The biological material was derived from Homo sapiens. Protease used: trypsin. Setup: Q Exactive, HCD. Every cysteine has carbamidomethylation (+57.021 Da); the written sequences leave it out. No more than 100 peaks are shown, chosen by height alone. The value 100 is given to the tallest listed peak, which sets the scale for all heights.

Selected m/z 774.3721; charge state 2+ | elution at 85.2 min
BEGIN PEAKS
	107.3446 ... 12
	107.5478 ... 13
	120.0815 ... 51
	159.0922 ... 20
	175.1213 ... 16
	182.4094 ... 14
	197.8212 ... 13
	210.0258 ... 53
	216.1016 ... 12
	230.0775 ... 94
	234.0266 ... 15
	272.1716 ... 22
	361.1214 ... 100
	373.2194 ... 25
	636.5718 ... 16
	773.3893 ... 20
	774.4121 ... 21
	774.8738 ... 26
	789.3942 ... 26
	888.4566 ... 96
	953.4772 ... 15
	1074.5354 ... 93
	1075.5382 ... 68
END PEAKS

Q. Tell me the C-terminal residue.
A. Arginine (R).

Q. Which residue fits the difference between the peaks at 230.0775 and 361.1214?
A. The difference is 131.0439, which corresponds to methionine (M), residue mass 131.0405.

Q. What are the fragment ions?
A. imm(W) = 159.0922; y1 = 175.1213; b2 = 230.0775; y2 = 272.1716; b3 = 361.1214; y3 = 373.2194; y6 = 789.3942; y7 = 888.4566; y8 = 1074.5354; y8+i = 1075.5382

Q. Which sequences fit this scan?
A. DNMLWVEWTTPR (99%)